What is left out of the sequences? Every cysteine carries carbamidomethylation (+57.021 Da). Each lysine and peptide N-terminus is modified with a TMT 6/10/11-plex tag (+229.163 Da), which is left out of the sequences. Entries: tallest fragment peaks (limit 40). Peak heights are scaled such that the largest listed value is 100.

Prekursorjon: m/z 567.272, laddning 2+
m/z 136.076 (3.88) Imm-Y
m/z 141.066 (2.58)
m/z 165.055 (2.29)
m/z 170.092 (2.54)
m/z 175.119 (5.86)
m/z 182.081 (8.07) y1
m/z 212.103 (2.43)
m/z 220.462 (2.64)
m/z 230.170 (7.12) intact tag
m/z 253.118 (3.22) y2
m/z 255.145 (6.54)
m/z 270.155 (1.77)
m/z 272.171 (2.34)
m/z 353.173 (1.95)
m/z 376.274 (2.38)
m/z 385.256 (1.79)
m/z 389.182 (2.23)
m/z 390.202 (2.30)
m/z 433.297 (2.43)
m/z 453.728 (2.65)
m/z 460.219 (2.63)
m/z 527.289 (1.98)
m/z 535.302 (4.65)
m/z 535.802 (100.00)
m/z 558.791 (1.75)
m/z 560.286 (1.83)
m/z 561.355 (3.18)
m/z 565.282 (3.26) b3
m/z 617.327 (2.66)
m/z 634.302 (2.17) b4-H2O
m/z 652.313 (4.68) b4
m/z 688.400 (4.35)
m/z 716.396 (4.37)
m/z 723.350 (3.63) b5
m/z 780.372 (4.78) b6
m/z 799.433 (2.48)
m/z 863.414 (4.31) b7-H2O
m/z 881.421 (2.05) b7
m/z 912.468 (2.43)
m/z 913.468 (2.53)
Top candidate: GYDSAGTAY
Posterior probability: 0.99
Molecular formula: C47[13C]4H73N10[15N]O18
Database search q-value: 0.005
Protein match: Glutamine--fructose-6-phosphate aminotransferase [isomerizing] (glmS, A0ABX6NHY8)
Protein's organism: Oceanidesulfovibrio marinus
Neutral mass: 1132.529 Da
Termini: one end was not made by the enzyme
Order not shown by the fragments: G1-D3

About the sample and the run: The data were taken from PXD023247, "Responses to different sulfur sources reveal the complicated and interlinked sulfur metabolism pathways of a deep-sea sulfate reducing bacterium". The origin of the sample is Oceanidesulfovibrio marinus. For digestion, trypsin was used. Instrument = Q Exactive Plus; fragmentation = HCD.